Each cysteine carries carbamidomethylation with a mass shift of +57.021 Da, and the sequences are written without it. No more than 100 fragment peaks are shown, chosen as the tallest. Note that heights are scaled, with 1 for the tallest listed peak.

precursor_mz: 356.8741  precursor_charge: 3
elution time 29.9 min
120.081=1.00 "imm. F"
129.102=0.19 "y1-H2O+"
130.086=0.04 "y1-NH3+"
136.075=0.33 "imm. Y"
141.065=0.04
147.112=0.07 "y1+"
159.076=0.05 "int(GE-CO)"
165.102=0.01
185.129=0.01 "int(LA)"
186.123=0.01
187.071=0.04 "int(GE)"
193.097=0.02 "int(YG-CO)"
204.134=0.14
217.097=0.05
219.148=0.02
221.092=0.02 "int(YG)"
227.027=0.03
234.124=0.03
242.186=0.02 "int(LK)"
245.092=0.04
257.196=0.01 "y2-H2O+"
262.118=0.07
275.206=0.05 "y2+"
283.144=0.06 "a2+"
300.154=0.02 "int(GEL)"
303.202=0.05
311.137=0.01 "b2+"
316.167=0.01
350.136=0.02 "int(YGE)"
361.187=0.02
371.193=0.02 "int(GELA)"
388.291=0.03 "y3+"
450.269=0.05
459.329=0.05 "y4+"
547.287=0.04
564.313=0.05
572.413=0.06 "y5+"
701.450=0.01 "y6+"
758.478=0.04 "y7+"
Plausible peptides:
  FYGELALKK (near certain, 99%)
Calculated monoisotopic mass: 1067.6015 Da | Share of listed intensity explained: 77% | From protein: DNA-dependent protein kinase catalytic subunit (PRKDC, P78527) | Position in protein: 156-164 | Protein's organism: Homo sapiens

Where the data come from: In terms of species, the sample is from Homo sapiens. The sample: strain: HepG2-NTCP-K7; material: cell extract; time: 5 min; extract: streptavidin bead pull-down, urea elution. Proteolysis: trypsin. Instrument = Orbitrap Exploris 480; fragmentation = HCD.